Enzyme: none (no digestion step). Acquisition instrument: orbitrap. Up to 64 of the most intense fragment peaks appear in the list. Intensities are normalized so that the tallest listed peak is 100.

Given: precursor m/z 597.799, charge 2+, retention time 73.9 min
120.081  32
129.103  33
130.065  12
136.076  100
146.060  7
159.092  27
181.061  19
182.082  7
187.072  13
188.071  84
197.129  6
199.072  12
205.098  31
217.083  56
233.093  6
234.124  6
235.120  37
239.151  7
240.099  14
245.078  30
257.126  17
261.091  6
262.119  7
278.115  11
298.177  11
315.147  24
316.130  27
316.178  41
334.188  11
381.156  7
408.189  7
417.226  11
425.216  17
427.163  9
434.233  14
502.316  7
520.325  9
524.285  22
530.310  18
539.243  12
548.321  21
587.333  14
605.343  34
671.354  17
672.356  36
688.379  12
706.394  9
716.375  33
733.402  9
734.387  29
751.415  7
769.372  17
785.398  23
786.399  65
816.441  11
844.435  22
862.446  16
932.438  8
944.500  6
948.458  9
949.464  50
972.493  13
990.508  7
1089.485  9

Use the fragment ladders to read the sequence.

The precursor, m/z 597.799 with charge state 2+, has neutral mass 1193.583 Da.

Beginning at a proton (1.007), read the b ions from the N-terminus:
b2 235.120: +234.113 = a gap that could be A + Y, or F + S, or H + P
b3 334.188: +99.068 = V
b5 548.321: +214.133 = a gap that could be L/I + T
b6 605.343: +57.022 = G
b7 734.387: +129.044 = E
b8 862.446: +128.059 = Q
b9 990.508: +128.062 = Q
Last b -> MH+ - H2O (whole peptide): 186.07 = W

Sequence with mass gaps: [gap 234.113]V[gap 214.133]GEQQW.

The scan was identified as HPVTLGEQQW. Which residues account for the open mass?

234.113 = HP (calculated 234.112)
214.133 = TL (calculated 214.132)
Calculated mass 1193.583 Da; observed 1193.583 Da.

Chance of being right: 99%
Marked peaks: 316.18 (b3-H2O), 235.12 (b2), 605.34 (b6), 716.38 (b7-H2O), 205.10 (y1), 734.39 (b7), 316.13 (y2-NH3), 159.09 (imm. W), 315.15 (y2-H2O), 844.44 (b8-H2O), 548.32 (b5), 530.31 (b5-H2O), 862.45 (b8), 587.33 (b6-H2O), 972.49 (b9-H2O), 417.23 (b4-H2O), 334.19 (b3), 298.18 (internal PVT), 520.33 (a5), 706.39 (a7), 990.51 (b9)
Looks chimeric with: DEYNFVRSY (2+), giving 182.08 (y1), 245.08 (b2), 425.22 (y3), 524.29 (y4), 671.35 (y5), 785.40 (y6), 948.46 (y7)